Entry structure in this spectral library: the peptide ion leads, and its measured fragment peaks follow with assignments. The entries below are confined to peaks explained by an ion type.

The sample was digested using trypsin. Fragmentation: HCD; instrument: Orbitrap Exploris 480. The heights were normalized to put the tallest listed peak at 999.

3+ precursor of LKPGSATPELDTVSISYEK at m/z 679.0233
129.102 999 y1-H2O
130.087 65 y1-NH3
136.076 104 immonium Y
147.113 179 y1
242.186 212 b2
276.156 65 y2
357.174 72 int SATP
414.199 124 int PGSAT
439.220 61 y3
526.251 199 y4
639.335 142 y5
655.370 105 b7
708.348 66 y6-H2O
726.367 657 y6
825.433 206 y7
880.450 63 b17++
881.471 261 b9
888.441 75 y17-H2O++
897.453 73 y17++
926.481 202 y8
1041.504 235 y9
1109.585 77 b11
1154.590 73 y10
1380.687 63 y12
Confidence in the match: 0.99